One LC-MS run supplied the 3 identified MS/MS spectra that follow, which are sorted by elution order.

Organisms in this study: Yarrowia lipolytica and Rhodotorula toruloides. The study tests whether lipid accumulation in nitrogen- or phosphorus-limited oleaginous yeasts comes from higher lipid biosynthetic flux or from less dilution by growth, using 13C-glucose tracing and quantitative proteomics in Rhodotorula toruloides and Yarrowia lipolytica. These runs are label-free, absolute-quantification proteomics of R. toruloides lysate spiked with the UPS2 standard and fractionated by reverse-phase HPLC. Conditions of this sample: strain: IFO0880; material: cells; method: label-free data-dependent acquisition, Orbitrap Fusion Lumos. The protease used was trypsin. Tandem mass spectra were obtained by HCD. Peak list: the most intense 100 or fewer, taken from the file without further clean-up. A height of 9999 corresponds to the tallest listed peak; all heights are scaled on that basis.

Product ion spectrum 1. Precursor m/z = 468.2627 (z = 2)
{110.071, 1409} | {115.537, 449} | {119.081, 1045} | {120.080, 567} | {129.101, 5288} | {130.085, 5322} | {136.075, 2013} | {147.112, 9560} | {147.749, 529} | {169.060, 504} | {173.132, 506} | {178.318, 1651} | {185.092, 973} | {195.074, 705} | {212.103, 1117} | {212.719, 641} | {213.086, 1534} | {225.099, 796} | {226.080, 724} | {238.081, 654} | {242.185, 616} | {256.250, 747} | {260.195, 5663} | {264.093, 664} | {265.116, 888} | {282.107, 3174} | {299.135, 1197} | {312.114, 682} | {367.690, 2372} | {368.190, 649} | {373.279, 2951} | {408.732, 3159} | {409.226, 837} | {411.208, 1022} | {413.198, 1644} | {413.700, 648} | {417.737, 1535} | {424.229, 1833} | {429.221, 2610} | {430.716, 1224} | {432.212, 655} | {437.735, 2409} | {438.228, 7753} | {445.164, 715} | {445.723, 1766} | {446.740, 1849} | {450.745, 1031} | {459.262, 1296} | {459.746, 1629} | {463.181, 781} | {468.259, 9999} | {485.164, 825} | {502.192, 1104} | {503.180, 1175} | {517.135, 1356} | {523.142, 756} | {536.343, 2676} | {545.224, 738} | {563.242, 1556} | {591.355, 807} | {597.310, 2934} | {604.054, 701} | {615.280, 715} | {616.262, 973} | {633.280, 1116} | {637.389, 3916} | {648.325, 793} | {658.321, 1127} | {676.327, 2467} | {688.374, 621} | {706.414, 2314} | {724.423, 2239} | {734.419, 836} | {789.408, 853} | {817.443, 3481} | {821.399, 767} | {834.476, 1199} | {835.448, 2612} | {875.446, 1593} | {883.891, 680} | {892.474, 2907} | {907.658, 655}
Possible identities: {"T(-h2o)QSTYLLK": "85%"}
Precursor error: -1.6 ppm | Precursor neutral mass: 934.511 Da
Peaks accounted for: 129.101 is y1-18; 130.085 is y1-17; 136.075 is imm(Y); 147.112 is y1; 195.074 is b2-17; 212.103 is b2; 242.185 is y2-18; 260.195 is y2; 265.116 is internal TY; 282.107 is b3-17; 299.135 is b3; 373.279 is y3; 417.737 is y7-18(2+); 459.262 is prec-18(2+); 459.746 is prec-17(2+); 468.259 is prec(2+); 536.343 is y4; 545.224 is b5-18; 563.242 is b5; 637.389 is y5; 658.321 is b6-18; 676.327 is b6; 706.414 is y6-18; 724.423 is y6; 789.408 is b7; 834.476 is y7-18; 835.448 is y7-17

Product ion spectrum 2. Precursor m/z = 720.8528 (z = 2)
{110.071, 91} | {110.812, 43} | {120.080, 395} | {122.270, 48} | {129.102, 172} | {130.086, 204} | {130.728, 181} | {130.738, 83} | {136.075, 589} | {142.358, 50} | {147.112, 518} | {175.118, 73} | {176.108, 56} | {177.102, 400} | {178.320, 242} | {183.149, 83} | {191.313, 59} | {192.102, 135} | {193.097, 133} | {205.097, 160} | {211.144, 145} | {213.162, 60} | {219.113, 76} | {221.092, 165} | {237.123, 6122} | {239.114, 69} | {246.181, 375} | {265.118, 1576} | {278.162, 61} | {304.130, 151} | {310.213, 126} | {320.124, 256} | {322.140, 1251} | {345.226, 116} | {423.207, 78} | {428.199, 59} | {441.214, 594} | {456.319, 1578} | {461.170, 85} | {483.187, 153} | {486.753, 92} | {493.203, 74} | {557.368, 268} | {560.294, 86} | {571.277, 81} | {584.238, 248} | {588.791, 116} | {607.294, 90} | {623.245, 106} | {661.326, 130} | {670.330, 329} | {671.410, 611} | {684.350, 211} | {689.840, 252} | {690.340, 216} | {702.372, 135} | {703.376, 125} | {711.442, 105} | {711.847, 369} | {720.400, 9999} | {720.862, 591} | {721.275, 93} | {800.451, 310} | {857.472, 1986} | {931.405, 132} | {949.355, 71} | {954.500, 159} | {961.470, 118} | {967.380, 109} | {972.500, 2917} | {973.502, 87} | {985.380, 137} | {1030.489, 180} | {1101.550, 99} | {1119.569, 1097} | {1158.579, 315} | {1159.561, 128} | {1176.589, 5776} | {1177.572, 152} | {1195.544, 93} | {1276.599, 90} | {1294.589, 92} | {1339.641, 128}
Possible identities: {"TYGFDGENTPIVK": "99%"}
Precursor error: -1.5 ppm | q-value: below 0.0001 | Precursor neutral mass: 1439.691 Da | Cleavage: one end was not made by the enzyme
Peaks accounted for: 120.080 is imm(F); 129.102 is y1-18; 130.086 is y1-17; 136.075 is imm(Y); 147.112 is y1; 177.102 is internal GF-28; 183.149 is internal PI-28; 193.097 is internal YG-28; 205.097 is internal GF; 211.144 is internal PI; 213.162 is internal IV; 221.092 is internal YG; 237.123 is a2; 246.181 is y2; 265.118 is b2; 304.130 is b3-18; 310.213 is internal PIV; 320.124 is internal GFD; 322.140 is b3; 456.319 is y4; 483.187 is internal YGFD; 486.753 is y9(2+); 557.368 is y5; 560.294 is y10(2+); 584.238 is b5; 623.245 is b6-18; 661.326 is y12-18(2+); 670.330 is y12(2+); 671.410 is y6; 711.847 is prec-18(2+); 800.451 is y7; 857.472 is y8; 967.380 is b9-18; 972.500 is y9; 973.502 is y9+i; 985.380 is b9; 1101.550 is y10-18; 1119.569 is y10; 1158.579 is y11-18; 1159.561 is y11-17; 1176.589 is y11; 1294.589 is b12; 1339.641 is y12

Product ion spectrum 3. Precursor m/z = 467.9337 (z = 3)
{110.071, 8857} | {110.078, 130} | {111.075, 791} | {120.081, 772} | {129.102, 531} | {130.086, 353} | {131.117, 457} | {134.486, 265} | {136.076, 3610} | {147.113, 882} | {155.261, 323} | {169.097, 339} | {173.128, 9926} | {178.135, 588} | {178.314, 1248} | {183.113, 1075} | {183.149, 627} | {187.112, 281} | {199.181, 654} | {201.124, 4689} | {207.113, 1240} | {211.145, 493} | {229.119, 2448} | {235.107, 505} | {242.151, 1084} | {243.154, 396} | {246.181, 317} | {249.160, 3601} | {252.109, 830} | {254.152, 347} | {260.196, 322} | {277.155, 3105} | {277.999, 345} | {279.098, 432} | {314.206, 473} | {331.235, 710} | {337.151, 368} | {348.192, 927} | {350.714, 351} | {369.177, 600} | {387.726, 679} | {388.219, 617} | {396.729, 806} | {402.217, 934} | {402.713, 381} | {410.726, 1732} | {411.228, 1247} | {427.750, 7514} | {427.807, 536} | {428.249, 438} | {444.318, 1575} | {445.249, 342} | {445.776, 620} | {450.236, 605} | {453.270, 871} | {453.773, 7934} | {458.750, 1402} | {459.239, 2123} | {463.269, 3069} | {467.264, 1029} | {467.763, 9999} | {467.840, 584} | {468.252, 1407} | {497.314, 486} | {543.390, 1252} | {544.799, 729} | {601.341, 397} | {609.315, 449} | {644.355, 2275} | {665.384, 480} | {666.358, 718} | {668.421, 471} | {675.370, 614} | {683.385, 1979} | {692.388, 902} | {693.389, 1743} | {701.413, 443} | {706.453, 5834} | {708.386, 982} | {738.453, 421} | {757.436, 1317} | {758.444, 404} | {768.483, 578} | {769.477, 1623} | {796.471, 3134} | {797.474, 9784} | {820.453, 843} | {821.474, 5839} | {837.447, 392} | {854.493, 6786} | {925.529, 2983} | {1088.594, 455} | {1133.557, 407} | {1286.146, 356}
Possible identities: {"SLLYAPLFNHVK": "99%"}
Precursor error: -1.7 ppm | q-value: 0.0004 | Precursor neutral mass: 1400.779 Da | Cleavage: one end was not made by the enzyme
Peaks accounted for: 110.071 is imm(H); 111.075 is imm(H)+i; 120.081 is imm(F); 129.102 is y1-18; 130.086 is y1-17; 136.076 is imm(Y); 147.113 is y1; 169.097 is internal AP; 173.128 is a2; 183.113 is b2-18; 183.149 is internal PL-28; 201.124 is b2; 207.113 is internal YA-28; 211.145 is internal PL; 235.107 is internal YA; 246.181 is y2; 249.160 is internal LY-28; 252.109 is internal NH; 277.155 is internal LY; 314.206 is b3; 348.192 is internal LYA; 427.750 is y7(2+); 428.249 is y7(2+)+i; 445.249 is internal LYAP; 463.269 is y8(2+); 544.799 is y9(2+); 601.341 is y10(2+); 609.315 is internal PLFNH; 644.355 is y5; 708.386 is internal PLFNHV; 757.436 is y6; 758.444 is y6+i; 854.493 is y7; 925.529 is y8; 1088.594 is y9